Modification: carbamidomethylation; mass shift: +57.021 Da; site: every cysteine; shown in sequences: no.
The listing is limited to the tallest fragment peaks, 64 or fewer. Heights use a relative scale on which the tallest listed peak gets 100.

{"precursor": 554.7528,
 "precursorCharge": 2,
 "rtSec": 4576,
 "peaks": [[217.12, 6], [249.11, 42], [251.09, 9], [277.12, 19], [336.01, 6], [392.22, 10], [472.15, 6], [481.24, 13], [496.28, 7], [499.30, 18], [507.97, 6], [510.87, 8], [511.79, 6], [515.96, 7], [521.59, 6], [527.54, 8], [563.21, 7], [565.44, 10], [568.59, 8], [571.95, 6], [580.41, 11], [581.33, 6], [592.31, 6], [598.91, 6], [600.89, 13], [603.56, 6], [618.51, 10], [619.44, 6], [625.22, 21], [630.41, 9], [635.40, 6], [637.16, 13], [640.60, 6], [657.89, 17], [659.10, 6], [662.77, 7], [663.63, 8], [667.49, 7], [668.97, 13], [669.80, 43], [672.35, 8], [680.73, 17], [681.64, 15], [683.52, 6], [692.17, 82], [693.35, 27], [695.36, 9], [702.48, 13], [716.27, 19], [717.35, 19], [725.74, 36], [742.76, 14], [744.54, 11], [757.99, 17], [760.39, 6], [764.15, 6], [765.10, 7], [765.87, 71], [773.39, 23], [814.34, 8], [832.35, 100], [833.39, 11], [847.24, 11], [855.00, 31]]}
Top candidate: YLDSMTHLE 99%
Formula: C48H73N11O17S
Monoisotopic mass: 1107.4907 Da
Explained intensity: 24%
Bonds covered: 4 of 8
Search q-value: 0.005
Source protein: Eukaryotic peptide chain release factor GTP-binding subunit (sup35, O74718)
Location: 454-462
Precursor neutral mass: 1107.491 Da
Residues the ladder does not order: Y1-L2, T6-E9
Fragment ions:
mz,ion
249.11,a2
277.12,b2
392.22,b3
481.24,y4-H2O or b8^2
499.30,y4
592.31,b5-H2O
630.41,y5
814.34,y7-H2O
832.35,y7
833.39,y7 isotope

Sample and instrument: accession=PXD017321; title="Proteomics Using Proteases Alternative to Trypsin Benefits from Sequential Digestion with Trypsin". Source organism: Schizosaccharomyces pombe OY26. Sample conditions: strain: oy26; material: whole cell lysate; extract: in-gel digest with GluC. Protein digestion was performed with Glu-C. Fragmentation by CID; spectra measured on LTQ Orbitrap Elite. Fragment tolerance: 0.5 m/z.